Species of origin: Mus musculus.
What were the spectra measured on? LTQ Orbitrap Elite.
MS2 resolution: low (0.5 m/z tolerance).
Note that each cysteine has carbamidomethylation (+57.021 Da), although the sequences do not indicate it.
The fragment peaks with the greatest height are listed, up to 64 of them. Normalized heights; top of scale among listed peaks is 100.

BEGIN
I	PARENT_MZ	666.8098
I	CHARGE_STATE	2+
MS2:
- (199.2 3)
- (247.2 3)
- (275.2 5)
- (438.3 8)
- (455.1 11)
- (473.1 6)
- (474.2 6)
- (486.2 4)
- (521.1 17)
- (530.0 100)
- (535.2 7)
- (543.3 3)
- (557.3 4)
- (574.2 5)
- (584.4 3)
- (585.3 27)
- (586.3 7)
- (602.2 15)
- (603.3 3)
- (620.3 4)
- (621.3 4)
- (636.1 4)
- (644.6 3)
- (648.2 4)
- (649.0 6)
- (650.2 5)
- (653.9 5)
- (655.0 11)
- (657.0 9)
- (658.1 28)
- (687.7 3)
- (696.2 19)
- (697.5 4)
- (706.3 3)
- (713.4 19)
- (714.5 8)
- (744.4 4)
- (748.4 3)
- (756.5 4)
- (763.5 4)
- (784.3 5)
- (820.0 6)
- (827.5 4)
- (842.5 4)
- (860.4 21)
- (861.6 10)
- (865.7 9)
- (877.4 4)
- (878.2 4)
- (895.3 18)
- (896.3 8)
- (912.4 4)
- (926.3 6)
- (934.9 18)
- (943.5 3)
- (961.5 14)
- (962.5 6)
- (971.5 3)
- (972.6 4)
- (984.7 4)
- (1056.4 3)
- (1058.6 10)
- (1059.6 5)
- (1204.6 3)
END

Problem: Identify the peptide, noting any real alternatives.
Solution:
- [Ammonia-loss]-CMPTFQFYKK	0.99

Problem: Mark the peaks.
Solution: 275.2 = y2 | 438.3 = y3 | 585.3 = y4 | 713.4 = y5 | 860.4 = y6 | 961.5 = y7 | 1058.6 = y8 | 530.0 = y8(2+) | 473.1 = b4 | 620.3 = b5 | 748.4 = b6 | 895.3 = b7 | 842.5 = y6-H2O | 943.5 = y7-H2O | 455.1 = b4-H2O | 602.2 = b5-H2O | 877.4 = b7-H2O | 247.2 = a2 | 658.1 = p-H2O(2+) | 586.3 = y4 isotope | 603.3 = b5-H2O isotope | 714.5 = y5 isotope | 896.3 = b7 isotope | 962.5 = y7 isotope | 1059.6 = y8 isotope

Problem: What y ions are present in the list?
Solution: y2, y3, y4, y5, y6, y7 and y8.